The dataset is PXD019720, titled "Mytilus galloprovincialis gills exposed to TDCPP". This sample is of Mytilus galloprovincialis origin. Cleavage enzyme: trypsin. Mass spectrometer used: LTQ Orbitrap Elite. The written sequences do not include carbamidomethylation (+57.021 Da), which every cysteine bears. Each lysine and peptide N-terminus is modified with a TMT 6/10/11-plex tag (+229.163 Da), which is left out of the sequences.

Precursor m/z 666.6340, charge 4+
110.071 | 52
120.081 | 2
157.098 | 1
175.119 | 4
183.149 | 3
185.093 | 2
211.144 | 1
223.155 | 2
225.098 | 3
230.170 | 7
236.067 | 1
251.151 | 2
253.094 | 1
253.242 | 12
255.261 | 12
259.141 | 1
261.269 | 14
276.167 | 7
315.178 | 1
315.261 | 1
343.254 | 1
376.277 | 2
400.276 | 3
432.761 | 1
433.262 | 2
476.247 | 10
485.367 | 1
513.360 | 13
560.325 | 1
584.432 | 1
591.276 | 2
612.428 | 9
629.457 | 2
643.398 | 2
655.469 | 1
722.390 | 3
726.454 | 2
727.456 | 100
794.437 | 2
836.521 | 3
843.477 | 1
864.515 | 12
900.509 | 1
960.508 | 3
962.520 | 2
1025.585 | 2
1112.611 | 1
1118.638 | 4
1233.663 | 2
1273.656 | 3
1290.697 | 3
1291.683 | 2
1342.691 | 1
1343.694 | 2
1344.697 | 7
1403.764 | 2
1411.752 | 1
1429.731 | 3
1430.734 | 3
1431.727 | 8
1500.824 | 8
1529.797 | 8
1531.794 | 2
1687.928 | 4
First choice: IGLVDHIVSPLGDGLKDAETR (confident, 99%)
Modified residues: only the fixed ones
Share of listed intensity explained: 72%
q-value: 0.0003
From protein: Trifunctional enzyme subunit alpha, mitochondrial (MGAL_10B033388, A0A8B6CMG1)
Location: 214-234
Residues whose order the peaks leave open: I7-V8, G14-K16, A18-E19
Peak identities: b5 (727.46); Imm-H (110.07); b3 (513.36); b6 (864.52); y4 (476.25); b4 (612.43); y12 (1500.82); y2 (276.17); intact tag (230.17); y8 (1118.64); y1 (175.12); y10 (1290.70); b2 (400.28); int DH-28 (225.10); y10-17 (1273.66); a6 (836.52); int PL-28 (183.15); int HI-28 (223.16); y13^2 (794.44); y11 (1403.76); y5 (591.28); int DGLK (643.40); int HI (251.15); int SP (185.09); y9 (1233.66); a1 (315.26); a3 (485.37); b1 (343.25); y15^2 (900.51); a4 (584.43); y2-17 (259.14); int DH (253.09); int PL (211.14); b6^2 (432.76); int SP-28 (157.10)